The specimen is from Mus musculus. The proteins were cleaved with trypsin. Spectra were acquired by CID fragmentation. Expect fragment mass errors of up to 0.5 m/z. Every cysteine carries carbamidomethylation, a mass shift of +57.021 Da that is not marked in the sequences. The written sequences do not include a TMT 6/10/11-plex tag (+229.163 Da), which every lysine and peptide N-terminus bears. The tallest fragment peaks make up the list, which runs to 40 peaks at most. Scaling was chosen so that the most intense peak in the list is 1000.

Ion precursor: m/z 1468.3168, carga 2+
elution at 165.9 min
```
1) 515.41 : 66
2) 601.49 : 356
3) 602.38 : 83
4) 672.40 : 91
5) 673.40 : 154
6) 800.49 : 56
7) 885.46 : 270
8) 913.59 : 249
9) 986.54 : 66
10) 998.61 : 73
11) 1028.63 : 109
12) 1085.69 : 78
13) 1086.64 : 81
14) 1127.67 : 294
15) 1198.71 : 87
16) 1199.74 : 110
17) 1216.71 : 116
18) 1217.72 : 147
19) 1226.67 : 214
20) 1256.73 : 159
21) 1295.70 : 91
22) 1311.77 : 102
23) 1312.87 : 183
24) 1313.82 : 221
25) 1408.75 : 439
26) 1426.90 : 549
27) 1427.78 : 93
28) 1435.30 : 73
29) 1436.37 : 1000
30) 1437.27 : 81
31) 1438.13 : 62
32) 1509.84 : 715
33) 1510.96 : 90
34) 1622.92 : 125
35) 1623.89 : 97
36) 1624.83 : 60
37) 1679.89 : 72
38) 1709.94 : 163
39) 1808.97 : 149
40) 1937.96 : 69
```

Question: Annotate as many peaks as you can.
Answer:
- 601.49: y4
- 672.40: y5 +A
- 800.49: y6 +Q
- 913.59: y7 +I
- 1028.63: y8 +D
- 1256.73: y10 +EV
- 1509.84: y13 +PGV
- 1622.92: y14 +L
- 1709.94: y15 +S
- 1937.96: y17 +EV
- 515.41: b3 +GEV
- 602.38: b4 +S
- 673.40: b5 +A
- 885.46: b7 +PD
- 998.61: b8 +L
- 1226.67: b10 +EV
- 1313.82: b11 +S
- 1426.90: b12 +L
- 1679.89: b15 +PGV
- 1295.70: b11-H2O
- 1408.75: b12-H2O
- 1198.71: a10
- 1127.67: y9 or b9
- 1808.97: b16 or y16
- 1427.78: b12 iso1
- 1510.96: y13 iso1
- 1623.89: y14 iso1

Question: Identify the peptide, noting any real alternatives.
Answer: GEVSAPDLEVSLPGVEVDIQAPGAK
Probability: 90%

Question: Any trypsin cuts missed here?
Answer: Zero.

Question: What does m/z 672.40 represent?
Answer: The ion y5 gives the peak at m/z 672.40; it corresponds to the last 5 residues (APGAK), charge 1+.